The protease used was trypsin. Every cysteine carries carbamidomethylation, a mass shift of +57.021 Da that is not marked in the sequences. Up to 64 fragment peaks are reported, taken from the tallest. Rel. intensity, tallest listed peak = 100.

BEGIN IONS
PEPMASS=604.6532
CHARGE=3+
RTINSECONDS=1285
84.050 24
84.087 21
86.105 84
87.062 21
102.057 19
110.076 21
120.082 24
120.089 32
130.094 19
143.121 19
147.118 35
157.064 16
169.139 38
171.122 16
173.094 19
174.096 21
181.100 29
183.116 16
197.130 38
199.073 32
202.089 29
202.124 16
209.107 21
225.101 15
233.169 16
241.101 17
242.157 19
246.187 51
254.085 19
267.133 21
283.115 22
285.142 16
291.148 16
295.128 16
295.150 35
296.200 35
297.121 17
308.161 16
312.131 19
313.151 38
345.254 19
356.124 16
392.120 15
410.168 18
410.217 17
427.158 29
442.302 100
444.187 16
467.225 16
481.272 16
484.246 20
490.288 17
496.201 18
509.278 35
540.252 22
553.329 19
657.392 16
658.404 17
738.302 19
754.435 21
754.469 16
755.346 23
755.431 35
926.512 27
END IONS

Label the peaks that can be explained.
y1 147.12; y2 246.19; y3 345.25; y4 442.30; y6 657.39; y7 754.44; y9 926.51; b2 202.09; b6 444.19; y5-NH3 553.33; b3-H2O 241.10; b6-NH3 427.16; b7-NH3 540.25; b9-H2O 755.35; PVV internal 296.20; PSQ internal 313.15; PSQPV internal 509.28; imm E 102.06

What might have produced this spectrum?
#1 NSGGAGLESIATPSQPVVK, 99%

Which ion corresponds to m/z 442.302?
You are looking at y4 at m/z 442.302, which corresponds to the last 4 residues (PVVK), charge 1+.

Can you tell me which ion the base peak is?
m/z 442.302 represents y4, namely the last 4 residues (PVVK), charge 1+.

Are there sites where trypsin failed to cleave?
No site was missed.

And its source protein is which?
Cell division protein FtsZ (ftsZ, A0A377RUK0, Helicobacter pylori), residues 339 to 357.